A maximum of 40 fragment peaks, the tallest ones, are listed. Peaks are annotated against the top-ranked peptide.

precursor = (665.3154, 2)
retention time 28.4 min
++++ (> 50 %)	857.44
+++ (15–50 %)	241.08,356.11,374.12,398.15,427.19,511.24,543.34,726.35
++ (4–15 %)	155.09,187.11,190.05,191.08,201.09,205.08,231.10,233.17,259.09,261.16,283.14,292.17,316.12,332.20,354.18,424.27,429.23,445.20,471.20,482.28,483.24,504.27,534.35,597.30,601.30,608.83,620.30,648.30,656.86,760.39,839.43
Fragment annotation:
504.27,y4
760.39,y7 +GQA
857.44,y8 +P
429.23,y8++
259.09,b2 +EE
374.12,b3 +D
839.43,y8-H2O
241.08,b2-H2O
356.11,b3-H2O
231.10,a2
283.14,internal PGQ
354.18,internal PGQA
482.28,internal PGQAK
597.30,internal PGQAKD
Candidate: EEDVPGQAKDEL - fairly confident, 90%
Modifications: none; Chemical formula: C55H88N14O24; Error: +5.0 ppm; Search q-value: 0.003; Organism: Homo sapiens; Measured neutral mass: 1328.616 Da; Order not shown by the fragments: G6-A8, K9-L12

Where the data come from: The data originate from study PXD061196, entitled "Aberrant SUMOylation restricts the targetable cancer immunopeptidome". The sample was prepared from Homo sapiens. The study asks how aberrant SUMOylation shapes the HLA class-I immunopeptidome of lymphoma and other cancer cells. A panel of lymphoma cell lines was profiled by HLA-I ligandomics, and selected lines were treated with the SUMOylation inhibitor subasumstat (TAK-981), IFN-gamma or both. This deposit holds a single HLA class-I ligand run from one untreated panel cell line. Cells lysed in 1% CHAPS; HLA-A/B/C complexes immunopurified with W6/32 antibody, peptides eluted with 1% TFA, C18 desalted; nano-LC-MS/MS data-dependent acquisition on Orbitrap, unspecific Byonic search with netMHCpan binding assignment. Conditions of this sample: strain: Karpas-1106P; material: cells (cell line); health: primary mediastinal large B-cell lymphoma; extract: HLA class-I bound peptides (W6/32 immunopurification). Data were acquired on peptides that had not been treated with a protease. Recorded with HCD fragmentation (instrument: Q Exactive).